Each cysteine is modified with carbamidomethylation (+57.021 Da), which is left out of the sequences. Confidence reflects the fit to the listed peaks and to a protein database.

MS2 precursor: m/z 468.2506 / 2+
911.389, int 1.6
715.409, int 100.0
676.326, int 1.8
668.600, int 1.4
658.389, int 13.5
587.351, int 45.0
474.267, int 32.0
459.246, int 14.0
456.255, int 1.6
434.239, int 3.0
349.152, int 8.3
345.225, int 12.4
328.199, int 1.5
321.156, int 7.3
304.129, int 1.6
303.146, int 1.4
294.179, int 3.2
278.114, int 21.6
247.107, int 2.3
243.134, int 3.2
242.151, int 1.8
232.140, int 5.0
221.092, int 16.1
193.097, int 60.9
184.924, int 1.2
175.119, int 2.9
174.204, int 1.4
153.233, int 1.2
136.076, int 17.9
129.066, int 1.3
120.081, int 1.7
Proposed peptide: GYGAIEIGR - 0.99
Error: -0.6 ppm
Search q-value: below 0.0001
Protein match: histidine kinase (mprB, A0A0D8FXP7)
Position in protein: 142-150
Assignments: y7 at 715.409 | a2 at 193.097 | y5 at 587.351 | y4 at 474.267 | b3 at 278.114 | imm(Y) at 136.076 | b2 at 221.092 | precursor-H2O²⁺ at 459.246 | y6 at 658.389 | y3 at 345.225 | b4 at 349.152 | a4 at 321.156 | y2 at 232.140 | y5²⁺ at 294.179 | int(IE) at 243.134 | y1 at 175.119 | int(GAI) at 242.151 | y4-H2O at 456.255 | y3-NH3 at 328.199 | int(GA) at 129.066

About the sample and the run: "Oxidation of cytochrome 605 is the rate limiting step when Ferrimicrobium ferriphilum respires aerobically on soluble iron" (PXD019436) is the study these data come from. Source organism: Ferrimicrobium acidiphilum DSM 19497. Experimental condition: strain: DSM 19497; material: cells. The digesting enzyme was trypsin. Instrument = Orbitrap Fusion; fragmentation = HCD.